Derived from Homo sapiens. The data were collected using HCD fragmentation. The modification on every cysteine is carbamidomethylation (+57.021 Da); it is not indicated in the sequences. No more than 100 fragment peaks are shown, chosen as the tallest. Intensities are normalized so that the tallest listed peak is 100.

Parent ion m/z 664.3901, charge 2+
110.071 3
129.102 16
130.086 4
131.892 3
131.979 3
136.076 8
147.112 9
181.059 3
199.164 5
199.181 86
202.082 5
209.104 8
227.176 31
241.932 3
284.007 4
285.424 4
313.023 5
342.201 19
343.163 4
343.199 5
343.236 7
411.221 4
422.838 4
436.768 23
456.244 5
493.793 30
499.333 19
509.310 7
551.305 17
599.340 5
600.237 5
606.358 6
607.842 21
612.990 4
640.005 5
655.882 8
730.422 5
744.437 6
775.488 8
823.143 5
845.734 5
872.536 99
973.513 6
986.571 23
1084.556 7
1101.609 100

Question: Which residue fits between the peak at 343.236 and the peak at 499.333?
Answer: The residue matching the gap of 156.097 is arginine (R), residue mass 156.101.

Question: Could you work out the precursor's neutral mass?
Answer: Neutral mass = 2 × (m/z − 1.00728) = 1326.766 Da.

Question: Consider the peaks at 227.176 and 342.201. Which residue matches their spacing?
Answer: A residue mass of 115.027, that of aspartate (D), matches the observed gap of 115.025.

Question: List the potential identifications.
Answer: IIDNPYLRPVK
Assignment confidence: near certain, 99%
Not ruled out: none close

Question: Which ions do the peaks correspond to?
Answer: 1101.609: y9, 872.536: y7, 199.181: a2, 227.176: b2, 493.793: y8^2+, 986.571: y8, 436.768: y7^2+, 607.842: y10^2+, 499.333: y4, 342.201: b3, 551.305: y9^2+, 129.102: y1-H2O, 147.112: y1, 655.882: parent-NH3^2+, 775.488: y6, 136.076: imm(Y), 343.236: y3, 599.340: y10-NH3^2+, 456.244: b4, 130.086: y1-NH3, 343.163: IDN internal

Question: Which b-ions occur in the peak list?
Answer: b2, b3 and b4.

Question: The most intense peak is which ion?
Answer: m/z 1101.609 is due to y9, that is, the last 9 residues (DNPYLRPVK), charge 1+.